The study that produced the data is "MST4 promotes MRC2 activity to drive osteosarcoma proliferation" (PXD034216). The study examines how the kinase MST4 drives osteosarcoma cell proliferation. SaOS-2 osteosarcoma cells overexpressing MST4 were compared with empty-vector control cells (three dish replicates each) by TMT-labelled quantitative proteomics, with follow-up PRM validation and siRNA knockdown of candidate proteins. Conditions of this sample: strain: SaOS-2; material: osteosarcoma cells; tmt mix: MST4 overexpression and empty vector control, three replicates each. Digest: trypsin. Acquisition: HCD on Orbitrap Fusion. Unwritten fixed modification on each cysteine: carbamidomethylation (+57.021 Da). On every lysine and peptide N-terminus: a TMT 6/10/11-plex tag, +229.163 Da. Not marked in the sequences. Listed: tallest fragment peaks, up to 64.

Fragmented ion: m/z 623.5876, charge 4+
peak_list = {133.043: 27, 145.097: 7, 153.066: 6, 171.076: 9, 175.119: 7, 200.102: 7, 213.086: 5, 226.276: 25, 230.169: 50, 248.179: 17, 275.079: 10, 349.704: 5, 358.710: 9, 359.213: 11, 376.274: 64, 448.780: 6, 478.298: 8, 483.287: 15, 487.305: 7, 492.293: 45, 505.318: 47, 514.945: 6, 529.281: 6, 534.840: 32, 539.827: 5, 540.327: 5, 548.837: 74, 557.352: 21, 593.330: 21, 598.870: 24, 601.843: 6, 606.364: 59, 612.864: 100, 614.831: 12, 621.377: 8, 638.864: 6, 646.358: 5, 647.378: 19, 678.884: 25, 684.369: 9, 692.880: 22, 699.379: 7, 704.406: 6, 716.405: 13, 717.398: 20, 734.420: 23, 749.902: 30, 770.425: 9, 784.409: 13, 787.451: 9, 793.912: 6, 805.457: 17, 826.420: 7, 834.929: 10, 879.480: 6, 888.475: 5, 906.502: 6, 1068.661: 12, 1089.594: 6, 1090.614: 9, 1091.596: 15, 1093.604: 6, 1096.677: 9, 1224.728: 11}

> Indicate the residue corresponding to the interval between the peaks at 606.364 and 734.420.
For a gap of 128.056, the match is glutamine (Q), with residue mass 128.059.

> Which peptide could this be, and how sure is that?
QRPLTASLQCNSTAQTEK [99%]

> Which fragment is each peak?
133.043 [imm. C(cam)]; 200.102 [internal AQ]; 230.169 [whole tag]; 275.079 [internal CN]; 358.710 [y4-18^2]; 376.274 [y1]; 448.780 [b6^2]; 483.287 [b7-18^2]; 487.305 [y2-18]; 492.293 [b7^2]; 505.318 [y2]; 539.827 [b8-18^2]; 540.327 [b8-17^2]; 548.837 [b8^2]; 606.364 [y3]; 612.864 [b9^2]; 684.369 [b10-17^2]; 692.880 [b10^2]; 716.405 [y4-18]; 717.398 [y4-17]; 734.420 [y4]; 749.902 [b11^2]; 784.409 [b12-18^2]; 787.451 [y5-18]; 805.457 [y5]; 834.929 [b13-18^2]; 906.502 [y6]; 1096.677 [b8]; 1224.728 [b9]

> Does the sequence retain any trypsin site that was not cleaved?
None present.

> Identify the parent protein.
CGG triplet repeat-binding protein 1 (CGGBP1, Q9UFW8), residues 83 to 100.

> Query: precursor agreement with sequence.
The m/z calculates to 623.5889, so the error is -2.1 ppm.